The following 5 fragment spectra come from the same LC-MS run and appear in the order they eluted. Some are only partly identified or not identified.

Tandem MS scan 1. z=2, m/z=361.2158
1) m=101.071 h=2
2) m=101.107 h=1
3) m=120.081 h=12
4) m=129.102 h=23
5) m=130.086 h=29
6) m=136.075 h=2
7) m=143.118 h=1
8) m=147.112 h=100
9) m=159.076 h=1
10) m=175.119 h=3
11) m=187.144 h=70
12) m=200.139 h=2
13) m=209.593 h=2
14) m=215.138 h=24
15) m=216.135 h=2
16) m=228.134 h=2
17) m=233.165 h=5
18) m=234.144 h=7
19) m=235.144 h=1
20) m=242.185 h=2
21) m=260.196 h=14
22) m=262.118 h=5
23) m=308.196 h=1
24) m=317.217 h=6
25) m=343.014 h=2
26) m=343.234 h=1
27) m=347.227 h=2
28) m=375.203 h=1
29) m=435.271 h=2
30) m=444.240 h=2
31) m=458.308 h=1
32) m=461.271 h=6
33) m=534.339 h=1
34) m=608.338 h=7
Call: unknown

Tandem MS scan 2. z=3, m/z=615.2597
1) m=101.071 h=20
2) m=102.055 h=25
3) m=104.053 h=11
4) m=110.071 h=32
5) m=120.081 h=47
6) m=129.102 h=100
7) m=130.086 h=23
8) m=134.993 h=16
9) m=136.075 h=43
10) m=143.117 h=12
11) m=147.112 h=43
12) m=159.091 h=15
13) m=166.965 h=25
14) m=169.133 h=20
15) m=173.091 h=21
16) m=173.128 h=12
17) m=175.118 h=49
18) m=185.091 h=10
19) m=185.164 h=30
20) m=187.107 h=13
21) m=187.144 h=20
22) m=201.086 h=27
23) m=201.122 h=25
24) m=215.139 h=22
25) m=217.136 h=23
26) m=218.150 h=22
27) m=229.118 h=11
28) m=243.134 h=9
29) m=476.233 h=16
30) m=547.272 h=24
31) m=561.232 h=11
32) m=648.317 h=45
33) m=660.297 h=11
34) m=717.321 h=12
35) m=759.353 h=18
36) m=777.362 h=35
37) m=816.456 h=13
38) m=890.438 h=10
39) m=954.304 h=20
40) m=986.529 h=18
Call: no confident match

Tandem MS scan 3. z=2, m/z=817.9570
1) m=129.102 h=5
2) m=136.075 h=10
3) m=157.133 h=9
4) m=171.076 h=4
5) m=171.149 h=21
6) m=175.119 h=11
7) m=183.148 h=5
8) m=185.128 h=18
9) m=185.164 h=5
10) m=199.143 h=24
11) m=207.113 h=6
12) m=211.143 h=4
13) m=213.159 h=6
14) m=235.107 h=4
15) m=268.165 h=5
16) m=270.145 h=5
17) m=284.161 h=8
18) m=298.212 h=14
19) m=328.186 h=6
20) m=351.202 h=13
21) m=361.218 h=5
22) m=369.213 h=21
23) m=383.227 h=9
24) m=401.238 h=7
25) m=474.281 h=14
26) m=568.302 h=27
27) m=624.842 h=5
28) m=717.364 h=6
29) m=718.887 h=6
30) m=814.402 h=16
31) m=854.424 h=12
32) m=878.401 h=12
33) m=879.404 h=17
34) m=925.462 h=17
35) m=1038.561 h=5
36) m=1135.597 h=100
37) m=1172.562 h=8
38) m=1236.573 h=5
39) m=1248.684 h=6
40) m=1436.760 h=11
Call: unidentified

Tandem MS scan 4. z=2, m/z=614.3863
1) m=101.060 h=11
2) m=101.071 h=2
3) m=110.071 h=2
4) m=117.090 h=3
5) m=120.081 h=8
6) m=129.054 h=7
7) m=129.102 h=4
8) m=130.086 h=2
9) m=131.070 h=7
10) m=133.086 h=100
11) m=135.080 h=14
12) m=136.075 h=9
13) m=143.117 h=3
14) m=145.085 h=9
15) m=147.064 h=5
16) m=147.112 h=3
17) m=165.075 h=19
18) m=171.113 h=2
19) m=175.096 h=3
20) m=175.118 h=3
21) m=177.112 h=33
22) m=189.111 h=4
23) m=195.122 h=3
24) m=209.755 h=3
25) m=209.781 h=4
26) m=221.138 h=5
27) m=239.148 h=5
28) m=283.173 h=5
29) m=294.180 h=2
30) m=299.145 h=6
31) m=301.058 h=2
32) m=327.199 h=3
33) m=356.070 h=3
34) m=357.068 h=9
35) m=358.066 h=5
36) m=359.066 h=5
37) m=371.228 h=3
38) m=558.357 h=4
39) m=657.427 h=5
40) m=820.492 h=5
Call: unknown

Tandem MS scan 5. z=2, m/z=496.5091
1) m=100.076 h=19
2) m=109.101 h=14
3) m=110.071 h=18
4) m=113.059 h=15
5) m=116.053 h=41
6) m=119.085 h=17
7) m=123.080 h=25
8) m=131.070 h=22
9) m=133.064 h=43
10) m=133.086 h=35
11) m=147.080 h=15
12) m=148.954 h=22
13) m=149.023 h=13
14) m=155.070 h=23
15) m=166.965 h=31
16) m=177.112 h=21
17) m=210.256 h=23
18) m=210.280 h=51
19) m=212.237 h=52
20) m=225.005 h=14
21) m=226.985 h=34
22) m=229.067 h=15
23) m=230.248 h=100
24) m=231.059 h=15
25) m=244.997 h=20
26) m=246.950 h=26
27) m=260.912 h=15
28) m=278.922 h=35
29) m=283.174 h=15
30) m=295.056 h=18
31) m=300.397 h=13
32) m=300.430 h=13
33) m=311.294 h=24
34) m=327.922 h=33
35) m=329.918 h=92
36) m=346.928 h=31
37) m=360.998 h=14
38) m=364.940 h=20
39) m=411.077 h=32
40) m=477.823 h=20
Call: unknown

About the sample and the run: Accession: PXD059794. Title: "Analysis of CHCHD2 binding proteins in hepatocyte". Derived from Mus musculus. Sample details: material: primary hepatocytes; genotype: overexpression of human CHCHD2 (adenovirus); extract: co-immunoprecipitation eluate. Peptides were produced with trypsin as the protease. These spectra were measured on Q Exactive HF.